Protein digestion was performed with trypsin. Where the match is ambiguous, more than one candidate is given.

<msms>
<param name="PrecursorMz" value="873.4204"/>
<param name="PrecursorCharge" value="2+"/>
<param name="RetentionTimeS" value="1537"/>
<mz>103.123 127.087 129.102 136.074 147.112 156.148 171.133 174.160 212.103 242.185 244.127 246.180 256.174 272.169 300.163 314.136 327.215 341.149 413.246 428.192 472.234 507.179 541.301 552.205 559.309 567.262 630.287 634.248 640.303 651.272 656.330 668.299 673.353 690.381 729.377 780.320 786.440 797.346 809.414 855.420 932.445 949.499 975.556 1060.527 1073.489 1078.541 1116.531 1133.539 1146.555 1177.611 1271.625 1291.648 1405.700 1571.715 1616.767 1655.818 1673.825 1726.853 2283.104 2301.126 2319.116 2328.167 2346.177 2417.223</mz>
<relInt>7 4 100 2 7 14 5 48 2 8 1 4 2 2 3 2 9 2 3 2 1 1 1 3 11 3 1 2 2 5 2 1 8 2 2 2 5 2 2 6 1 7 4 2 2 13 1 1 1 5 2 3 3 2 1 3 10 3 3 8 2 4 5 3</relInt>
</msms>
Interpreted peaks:
- y1 +K, 147.11
- y2 +V, 246.18
- y5 +PTD, 559.31
- y6 +N, 673.35
- y7 +I, 786.44
- y8 +Y, 949.50
- y9 +E, 1078.54
- y10 +V, 1177.61
- y11 +N, 1291.65
- y12 +N, 1405.70
- b3 +GPG, 212.10
- b4 +E, 341.15
- b7 +NNV, 668.30
- b8 +E, 797.35
- b10 +YI, 1073.49
- y1-H2O, 129.10
- y5-H2O, 541.30
- y6-NH3, 656.33
- y9-H2O, 1060.53
- b6-NH3, 552.21
- b7-NH3, 651.27
- b8-NH3, 780.32
- a2, 127.09
- a7, 640.30
- internal PTD, 314.14
- Y immonium, 136.07
Proposed sequence: GPGENNVEYINPTDVK
Est. probability: 0.99
Mods: none | Formula: C75H116N20O28 | Error: -0.3 ppm | Cleavages seen: 11 of 15 | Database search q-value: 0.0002 | Observed mass: 1744.826 Da | Residues the ladder does not order: G1-G3, P12-D14